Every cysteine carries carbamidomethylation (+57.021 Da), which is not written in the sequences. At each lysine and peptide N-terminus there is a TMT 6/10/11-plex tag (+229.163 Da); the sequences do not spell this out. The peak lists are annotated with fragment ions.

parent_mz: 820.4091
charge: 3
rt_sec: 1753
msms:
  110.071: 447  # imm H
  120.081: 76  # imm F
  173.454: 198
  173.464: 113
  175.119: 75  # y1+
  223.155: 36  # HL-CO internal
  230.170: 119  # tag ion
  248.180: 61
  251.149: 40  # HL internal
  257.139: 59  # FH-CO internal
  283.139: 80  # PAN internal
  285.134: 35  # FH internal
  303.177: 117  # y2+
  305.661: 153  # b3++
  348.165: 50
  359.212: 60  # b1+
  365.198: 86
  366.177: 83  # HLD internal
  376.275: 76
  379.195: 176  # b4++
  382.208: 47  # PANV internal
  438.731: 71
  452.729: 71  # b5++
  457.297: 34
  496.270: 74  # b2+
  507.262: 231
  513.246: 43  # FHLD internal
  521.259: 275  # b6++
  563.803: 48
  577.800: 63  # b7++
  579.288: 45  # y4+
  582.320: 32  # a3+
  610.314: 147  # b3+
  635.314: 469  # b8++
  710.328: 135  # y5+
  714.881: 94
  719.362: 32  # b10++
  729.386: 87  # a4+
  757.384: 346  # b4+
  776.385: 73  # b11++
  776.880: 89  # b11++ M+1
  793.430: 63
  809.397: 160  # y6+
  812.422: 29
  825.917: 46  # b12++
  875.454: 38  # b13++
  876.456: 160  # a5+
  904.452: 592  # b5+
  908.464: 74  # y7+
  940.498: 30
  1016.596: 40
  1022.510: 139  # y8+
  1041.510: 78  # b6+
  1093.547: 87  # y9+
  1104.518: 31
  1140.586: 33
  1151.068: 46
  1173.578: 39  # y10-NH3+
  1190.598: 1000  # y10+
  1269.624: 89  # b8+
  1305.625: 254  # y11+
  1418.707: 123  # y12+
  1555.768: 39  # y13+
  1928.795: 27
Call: EHNFFHLDPANVVMFEQR (99%)
PTMs: only the fixed ones | Monoisotopic mass: 2458.2055 Da | Error: -0.0 ppm | Bond coverage: 16 of 17 | Species: Homo sapiens | Neutral mass: 2458.205 Da | Residues whose order the peaks leave open: F15-E16

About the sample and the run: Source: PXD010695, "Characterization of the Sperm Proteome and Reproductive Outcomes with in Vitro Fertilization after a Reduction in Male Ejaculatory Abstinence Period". Organism: Homo sapiens. Sample conditions: material: sperm from semen; clinical group: normal. Peptides were produced with trypsin as the protease. Run on Orbitrap Fusion, fragmented with HCD.